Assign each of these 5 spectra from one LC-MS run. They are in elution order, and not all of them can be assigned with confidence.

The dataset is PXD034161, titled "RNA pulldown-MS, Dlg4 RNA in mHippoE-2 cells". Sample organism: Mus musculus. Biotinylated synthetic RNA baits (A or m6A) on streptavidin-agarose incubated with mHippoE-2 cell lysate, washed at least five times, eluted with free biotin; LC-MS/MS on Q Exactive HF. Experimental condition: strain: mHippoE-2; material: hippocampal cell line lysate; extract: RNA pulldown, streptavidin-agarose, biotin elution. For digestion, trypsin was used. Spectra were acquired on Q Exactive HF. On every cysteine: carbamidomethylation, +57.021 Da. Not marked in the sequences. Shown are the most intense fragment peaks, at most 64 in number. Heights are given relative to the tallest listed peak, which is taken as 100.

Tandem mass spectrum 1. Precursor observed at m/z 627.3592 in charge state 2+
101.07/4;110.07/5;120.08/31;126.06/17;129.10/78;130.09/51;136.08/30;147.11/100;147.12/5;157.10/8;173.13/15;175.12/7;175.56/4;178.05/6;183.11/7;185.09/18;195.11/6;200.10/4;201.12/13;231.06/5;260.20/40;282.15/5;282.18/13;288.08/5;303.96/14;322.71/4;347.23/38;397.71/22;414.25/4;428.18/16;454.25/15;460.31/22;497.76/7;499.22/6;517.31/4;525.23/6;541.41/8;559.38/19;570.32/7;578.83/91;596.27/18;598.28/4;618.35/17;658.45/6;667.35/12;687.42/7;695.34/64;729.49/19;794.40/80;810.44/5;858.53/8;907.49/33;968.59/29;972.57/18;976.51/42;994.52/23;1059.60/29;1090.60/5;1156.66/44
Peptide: PPSNEAVVLSIK
Assignment confidence: 99%
Monoisotopic mass: 1252.7027 Da | Precursor mass error: +0.9 ppm | Bond coverage: 11 of 11 | From protein: ATP-dependent DNA/RNA helicase DHX36 (Dhx36, Q8VHK9) | Location: 654-665
Peak labels: [(147.11, "y1"), (578.83, "y11 2+"), (794.40, "b8"), (129.10, "y1-H2O"), (695.34, "b7"), (130.09, "y1-NH3"), (1156.66, "y11"), (976.51, "b10-H2O"), (260.20, "y2"), (347.23, "y3"), (907.49, "b9"), (1059.60, "y10"), (994.52, "b10"), (460.31, "y4"), (729.49, "y7"), (559.38, "y5"), (972.57, "y9"), (596.27, "b6"), (185.09, "int(PS)"), (618.35, "precursor-H2O 2+"), (428.18, "int(PSNE)"), (173.13, "int(LS-CO)"), (201.12, "int(LS)"), (157.10, "int(PS-CO)"), (858.53, "y8"), (183.11, "int(LS-H2O)"), (570.32, "y11-NH3 2+"), (658.45, "y6"), (195.11, "b2"), (525.23, "b5"), (499.22, "int(PSNEA)"), (282.15, "b3"), (598.28, "int(PSNEAV)")]

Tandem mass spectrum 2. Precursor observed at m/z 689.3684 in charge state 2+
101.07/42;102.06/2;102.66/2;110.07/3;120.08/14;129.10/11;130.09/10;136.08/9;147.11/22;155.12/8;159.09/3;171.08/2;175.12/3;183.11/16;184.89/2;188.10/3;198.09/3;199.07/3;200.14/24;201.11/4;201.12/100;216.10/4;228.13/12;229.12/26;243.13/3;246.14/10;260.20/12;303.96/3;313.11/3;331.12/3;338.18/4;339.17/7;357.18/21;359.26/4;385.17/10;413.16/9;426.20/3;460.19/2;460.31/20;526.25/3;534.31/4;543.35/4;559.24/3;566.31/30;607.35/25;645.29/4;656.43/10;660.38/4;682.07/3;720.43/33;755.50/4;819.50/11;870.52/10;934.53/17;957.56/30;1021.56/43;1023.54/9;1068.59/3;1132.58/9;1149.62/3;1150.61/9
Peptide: N[+0.9840]LQSDVLM[+15.9949]TVIK
Assignment confidence: 95%
Monoisotopic mass: 1376.7221 Da | Precursor mass error: +0.1 ppm | Bond coverage: 10 of 11 | From protein: ATP-dependent DNA/RNA helicase DHX36 (Dhx36, Q8VHK9) | Location: 333-344
Peak labels: [(201.12, "a2"), (1021.56, "y9"), (101.07, "imm(Q)"), (720.43, "y6"), (957.56, "y9-CH4SO"), (566.31, "y10-H2O 2+"), (229.12, "b2"), (607.35, "y5"), (147.11, "y1"), (357.18, "b3"), (460.31, "y4"), (934.53, "y8"), (260.20, "y2"), (129.10, "y1-H2O"), (819.50, "y7"), (130.09, "y1-NH3"), (656.43, "y6-CH4SO"), (870.52, "y8-CH4SO"), (1132.58, "y10-NH3"), (339.17, "b3-H2O"), (216.10, "int(QS)"), (359.26, "y3"), (543.35, "y5-CH4SO"), (755.50, "y7-CH4SO"), (331.12, "int(QSD)"), (198.09, "int(QS-H2O)"), (313.11, "int(QSD-H2O)"), (1149.62, "y10"), (559.24, "b5"), (426.20, "b4-H2O"), (188.10, "int(QS-CO)")]

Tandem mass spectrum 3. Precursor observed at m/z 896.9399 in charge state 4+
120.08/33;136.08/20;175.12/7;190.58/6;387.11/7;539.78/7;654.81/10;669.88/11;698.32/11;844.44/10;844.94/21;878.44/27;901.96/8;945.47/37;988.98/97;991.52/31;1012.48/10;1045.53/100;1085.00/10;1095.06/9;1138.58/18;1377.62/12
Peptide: SYSRPSSIISDDSVLSSDSFDLLELQENRPAR selected as M+1
Assignment confidence: 90%
Monoisotopic mass: 3582.7438 Da | Bond coverage: 12 of 31 | From protein: NUAK family SNF1-like kinase 1 (Nuak1, Q641K5) | Location: 565-596
Peak labels: [(1045.53, "y18 2+"), (988.98, "y17 2+"), (945.47, "y16 2+"), (120.08, "imm(F)"), (991.52, "b9"), (878.44, "b8"), (844.94, "y14 2+ isotope"), (136.08, "imm(Y)"), (1138.58, "y20 2+"), (1377.62, "b13-H2O"), (698.32, "b13 2+"), (669.88, "y11 2+"), (844.44, "y14 2+"), (654.81, "b12 2+"), (1095.06, "y19 2+"), (901.96, "y15 2+"), (175.12, "y1"), (539.78, "b10 2+")]

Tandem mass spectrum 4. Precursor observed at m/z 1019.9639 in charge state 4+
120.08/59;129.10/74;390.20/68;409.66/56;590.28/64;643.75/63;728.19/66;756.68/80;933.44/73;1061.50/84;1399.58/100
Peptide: MEENQHSTAEELQATLQELSDQQQM[+15.9949]VQELTAENEK selected as M+1
Assignment confidence: 55%
Runners-up: other (prob. 45%)
Peak labels: [(1399.58, "b12"), (1061.50, "y9"), (129.10, "y1-H2O"), (933.44, "y8"), (390.20, "y3"), (590.28, "y5"), (643.75, "b11 2+")]

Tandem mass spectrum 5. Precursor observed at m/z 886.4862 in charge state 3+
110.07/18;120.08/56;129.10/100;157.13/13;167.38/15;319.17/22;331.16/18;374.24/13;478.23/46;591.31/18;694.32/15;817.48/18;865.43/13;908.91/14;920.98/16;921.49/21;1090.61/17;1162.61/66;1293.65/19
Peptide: SDKFLIIPLHSLMPTVN[+0.9840]QTQVFK
Assignment confidence: 50%
Runners-up: SDKFLIIPLHSLMPTVNQTQ[+0.9840]VFK (prob. 20%); SDKFLIIPLHSLMPTVNQ[+0.9840]TQVFK (prob. 15%); other (prob. 15%)
Localization is not certain.
From protein: ATP-dependent DNA/RNA helicase DHX36 (Dhx36, Q8VHK9) | Location: 509-531
Peak labels (first sequence): [(129.10, "y1-H2O"), (1162.61, "y10"), (120.08, "imm(F)"), (478.23, "b4"), (921.49, "y16 2+ isotope"), (1293.65, "y11"), (817.48, "b7"), (591.31, "b5"), (331.16, "b3"), (110.07, "imm(H)"), (1090.61, "y19 2+"), (920.98, "y16 2+"), (374.24, "int(FLI)"), (865.43, "y7")]